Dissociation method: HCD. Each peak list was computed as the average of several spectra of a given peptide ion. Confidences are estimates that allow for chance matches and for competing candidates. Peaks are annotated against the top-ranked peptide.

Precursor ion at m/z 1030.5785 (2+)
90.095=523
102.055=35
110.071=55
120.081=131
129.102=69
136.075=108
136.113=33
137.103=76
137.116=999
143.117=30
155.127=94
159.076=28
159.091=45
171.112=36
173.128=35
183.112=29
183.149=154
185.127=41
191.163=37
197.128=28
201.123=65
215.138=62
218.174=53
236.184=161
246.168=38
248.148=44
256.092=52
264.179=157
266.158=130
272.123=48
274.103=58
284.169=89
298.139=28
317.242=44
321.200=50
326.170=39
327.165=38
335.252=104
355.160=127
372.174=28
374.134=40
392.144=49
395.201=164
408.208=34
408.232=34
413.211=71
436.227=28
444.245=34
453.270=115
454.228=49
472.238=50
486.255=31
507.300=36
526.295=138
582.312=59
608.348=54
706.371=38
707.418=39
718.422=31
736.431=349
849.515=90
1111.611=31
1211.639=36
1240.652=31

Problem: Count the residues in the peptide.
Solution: 18 residues.

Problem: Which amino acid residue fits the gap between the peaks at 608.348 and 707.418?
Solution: Difference 99.070, in line with valine (V) (residue mass 99.068).

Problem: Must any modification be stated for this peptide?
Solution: Yes, specifically a heavy SILAC label on K2 and a heavy SILAC label on K18.

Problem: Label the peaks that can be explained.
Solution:
- 155.127: y1 +K(+8)
- 284.169: y2 +E
- 413.211: y3 +E
- 526.295: y4 +L
- 736.431: y6 +PL
- 849.515: y7 +L
- 1111.611: y9 +FD
- 1240.652: y10 +E
- 236.184: b2 +VK(+8)
- 335.252: b3 +V
- 507.300: b5 +GD
- 608.348: b6 +T
- 707.418: b7 +V
- 1211.639: b11
- 137.116: y1-H2O
- 266.158: y2-H2O
- 395.201: y3-H2O
- 718.422: y6-H2O
- 218.174: b2-H2O
- 317.242: b3-H2O
- 256.092: int. GDT-H2O
- 272.123: int. VGD
- 274.103: int. GDT
- 326.170: int. DLP
- 372.174: int. LEE
- 374.134: int. EFD-H2O
- 392.144: int. EFD
- 408.232: int. K(+8)VGD
- 453.270: int. PLLE
- 582.312: int. PLLEE
- 102.055: imm. E
- 120.081: imm. F

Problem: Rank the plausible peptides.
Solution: VK(+8)VGDTVIEFDLPLLEEK(+8)
Estimated probability: 0.99

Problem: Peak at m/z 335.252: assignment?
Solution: m/z 335.252 corresponds to b3, i.e. the first 3 residues (VKV), charge 1+.

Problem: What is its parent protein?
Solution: PTS system glucose-specific EIIA component (crr, P69783), residues 114 to 131.

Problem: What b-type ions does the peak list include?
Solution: b2, b3, b5, b6, b7 and b11.